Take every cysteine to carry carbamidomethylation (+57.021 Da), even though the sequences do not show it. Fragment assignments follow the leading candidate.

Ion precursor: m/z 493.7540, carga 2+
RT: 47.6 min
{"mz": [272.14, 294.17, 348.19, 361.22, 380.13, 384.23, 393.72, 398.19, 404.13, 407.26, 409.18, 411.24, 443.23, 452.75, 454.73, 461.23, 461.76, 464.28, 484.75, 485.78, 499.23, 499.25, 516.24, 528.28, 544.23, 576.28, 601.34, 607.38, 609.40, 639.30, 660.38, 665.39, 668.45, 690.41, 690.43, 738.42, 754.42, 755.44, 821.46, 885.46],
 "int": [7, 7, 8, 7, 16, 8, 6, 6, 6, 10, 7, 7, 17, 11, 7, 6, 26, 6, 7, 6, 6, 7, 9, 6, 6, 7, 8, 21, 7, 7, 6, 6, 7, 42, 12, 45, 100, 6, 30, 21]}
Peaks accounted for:
348.19: SLF internal
380.13: b3
407.26: y3
443.23: y7++
461.76: precursor-CH4SO++
484.75: precursor-H2O++
607.38: y5
754.42: y6
821.46: y7-CH4SO
885.46: y7
Ranked matches:
* TMM(+15.99)LSLFK (more likely than not)
* TM(+15.99)MLSLFK (less likely)
Positional isomers that this scan does not fully resolve.
Protein match: Crotonobetainyl-CoA reductase (NEF87_003131, A0ABY6HW85) | Location: 209-216 | Precursor neutral mass: 985.493 Da

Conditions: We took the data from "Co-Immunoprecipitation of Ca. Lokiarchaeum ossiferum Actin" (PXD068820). The sample comes from Candidatus Lokiarchaeum ossiferum. Conditions of this sample: material: formaldehyde-crosslinked cell lysate; treatment: anti-Lokiactin antibody pull-down; extract: immunoprecipitation, on-bead digest. Digestion of the proteins employed trypsin. Measurements were performed with timsTOF HT as the instrument.